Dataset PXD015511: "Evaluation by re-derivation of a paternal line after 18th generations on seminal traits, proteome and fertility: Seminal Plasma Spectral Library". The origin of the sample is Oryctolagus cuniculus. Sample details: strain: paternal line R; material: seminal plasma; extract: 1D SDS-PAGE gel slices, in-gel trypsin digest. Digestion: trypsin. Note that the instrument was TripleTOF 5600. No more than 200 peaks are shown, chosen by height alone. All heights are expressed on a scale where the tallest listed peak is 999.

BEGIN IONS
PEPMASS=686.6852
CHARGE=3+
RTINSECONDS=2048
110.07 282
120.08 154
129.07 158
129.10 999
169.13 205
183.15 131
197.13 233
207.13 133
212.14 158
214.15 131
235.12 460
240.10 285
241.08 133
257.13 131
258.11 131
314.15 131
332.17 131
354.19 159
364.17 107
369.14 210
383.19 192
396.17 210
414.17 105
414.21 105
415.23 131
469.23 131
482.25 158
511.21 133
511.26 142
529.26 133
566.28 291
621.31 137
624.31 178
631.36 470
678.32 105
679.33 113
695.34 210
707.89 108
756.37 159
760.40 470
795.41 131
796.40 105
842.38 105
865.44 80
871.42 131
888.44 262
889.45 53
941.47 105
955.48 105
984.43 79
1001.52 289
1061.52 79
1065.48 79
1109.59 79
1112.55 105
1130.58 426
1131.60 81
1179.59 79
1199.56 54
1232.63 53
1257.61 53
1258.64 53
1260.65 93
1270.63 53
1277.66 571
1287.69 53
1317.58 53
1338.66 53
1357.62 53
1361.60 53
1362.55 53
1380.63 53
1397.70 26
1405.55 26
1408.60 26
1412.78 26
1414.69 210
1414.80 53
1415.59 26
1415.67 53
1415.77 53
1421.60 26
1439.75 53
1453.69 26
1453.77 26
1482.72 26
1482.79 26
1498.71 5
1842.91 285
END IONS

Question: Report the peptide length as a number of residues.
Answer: It contains 18 residues.

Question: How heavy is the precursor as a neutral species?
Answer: 2057.034 Da, found by subtracting 1.00728 from the m/z and multiplying the difference by 3.

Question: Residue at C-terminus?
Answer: R, arginine.

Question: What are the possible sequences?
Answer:
  SKPSFPHFELQEGSAQLR (0.98)

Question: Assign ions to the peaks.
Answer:
110.07,H immonium
120.08,F immonium
314.15,b6-NH3++
383.19,b4-NH3
529.26,b9++
624.31,int. PHFEL
631.36,y6
756.37,y13++
760.40,y7
871.42,y8-NH3
888.44,y8
889.45,y8 isotope
1001.52,y9
1112.55,y10-H2O
1130.58,y10
1260.65,y11-NH3
1277.66,y11
1397.70,y12-NH3
1414.69,y12
1842.91,y16

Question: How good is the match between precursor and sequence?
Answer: Calculated m/z 686.6850 implies an error of +0.4 ppm.

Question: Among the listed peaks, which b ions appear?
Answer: b9.

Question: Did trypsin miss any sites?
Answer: There are none.